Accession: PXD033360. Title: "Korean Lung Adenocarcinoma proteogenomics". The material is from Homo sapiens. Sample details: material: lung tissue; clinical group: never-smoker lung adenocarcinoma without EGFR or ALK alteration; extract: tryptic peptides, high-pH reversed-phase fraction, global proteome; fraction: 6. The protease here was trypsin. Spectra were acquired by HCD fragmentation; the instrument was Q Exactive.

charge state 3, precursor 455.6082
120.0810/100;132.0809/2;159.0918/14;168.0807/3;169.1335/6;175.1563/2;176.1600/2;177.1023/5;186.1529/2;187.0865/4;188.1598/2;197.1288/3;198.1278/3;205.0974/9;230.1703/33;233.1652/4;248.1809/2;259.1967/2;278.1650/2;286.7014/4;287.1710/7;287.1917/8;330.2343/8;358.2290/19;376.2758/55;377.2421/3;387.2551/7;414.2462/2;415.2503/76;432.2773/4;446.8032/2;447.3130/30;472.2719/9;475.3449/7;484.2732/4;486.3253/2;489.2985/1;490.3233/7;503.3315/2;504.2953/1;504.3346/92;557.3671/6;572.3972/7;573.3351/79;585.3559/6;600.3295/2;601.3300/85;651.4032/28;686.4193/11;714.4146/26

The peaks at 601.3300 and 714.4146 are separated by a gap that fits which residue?
Observed difference: 113.0846. Matching residue: leucine or isoleucine (L/I). Residue mass: 113.0841.

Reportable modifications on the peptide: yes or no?
Yes. On the peptide: a TMT 6/10/11-plex tag on the N-terminus and a TMT 6/10/11-plex tag on K9.

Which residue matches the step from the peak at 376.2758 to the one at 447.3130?
The match is alanine (A): gap 71.0372, residue mass 71.0371.

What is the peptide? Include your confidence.
[+229.1629]-GAGWLFGAK[+229.1629]
Probability: 0.99

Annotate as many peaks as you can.
376.2758,y1
447.3130,y2
504.3346,y3
651.4032,y4
504.2953,y7^2
287.1917,b1
358.2290,b2
415.2503,b3
601.3300,b4
714.4146,b5
486.3253,y3-H2O
259.1967,a1
330.2343,a2
387.2551,a3
573.3351,a4
686.4193,a5
177.1023,internal-FG-CO
205.0974,internal-FG
120.0810,immonium F
159.0918,immonium W
230.1703,tag ion

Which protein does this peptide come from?
Serine/threonine-protein phosphatase 6 catalytic subunit (PPP6C, O00743), residues 211 to 219.

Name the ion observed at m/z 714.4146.
Identity of m/z 714.4146: b5 - the first 5 residues (GAGWL), charge 1+.